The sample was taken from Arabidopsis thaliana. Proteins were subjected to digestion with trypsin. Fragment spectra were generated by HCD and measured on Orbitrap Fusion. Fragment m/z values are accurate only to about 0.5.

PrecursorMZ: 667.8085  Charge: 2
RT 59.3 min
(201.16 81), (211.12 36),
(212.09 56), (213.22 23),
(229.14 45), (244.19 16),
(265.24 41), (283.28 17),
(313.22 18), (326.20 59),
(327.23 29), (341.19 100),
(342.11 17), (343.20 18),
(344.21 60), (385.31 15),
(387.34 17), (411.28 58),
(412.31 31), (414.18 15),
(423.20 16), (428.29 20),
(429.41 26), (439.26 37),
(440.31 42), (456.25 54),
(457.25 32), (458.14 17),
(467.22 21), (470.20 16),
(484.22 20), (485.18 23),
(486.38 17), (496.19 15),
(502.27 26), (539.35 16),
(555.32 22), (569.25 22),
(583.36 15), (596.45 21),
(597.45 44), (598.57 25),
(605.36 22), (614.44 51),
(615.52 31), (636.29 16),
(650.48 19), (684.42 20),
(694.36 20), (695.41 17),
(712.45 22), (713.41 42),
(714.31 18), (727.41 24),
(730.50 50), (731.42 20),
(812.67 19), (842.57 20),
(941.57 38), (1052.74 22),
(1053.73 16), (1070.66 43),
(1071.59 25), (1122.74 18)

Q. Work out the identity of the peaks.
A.
265.24,y2
605.36,y5
229.14,b2
344.21,b3
730.50,b7
941.57,b9
1070.66,b10
211.12,b2-H2O
326.20,b3-H2O
439.26,b4-H2O
597.45,b6-H2O
712.45,b7-H2O
201.16,a2
429.41,a4
731.42,b7+i
1071.59,b10+i

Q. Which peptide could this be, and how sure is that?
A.
1. EVDIGTDPNEVF - almost certain

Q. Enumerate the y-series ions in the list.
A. y2 and y5.

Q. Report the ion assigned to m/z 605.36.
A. The identity of the m/z 605.36 peak is y5: the last 5 residues (PNEVF), charge 1+.

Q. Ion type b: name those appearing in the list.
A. b2, b3, b7, b9 and b10.

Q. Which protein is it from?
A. Malate dehydrogenase [NADP], chloroplastic (At5g58330, Q8H1E2), residues 162 to 173 (other genes whose proteins hold it: 2).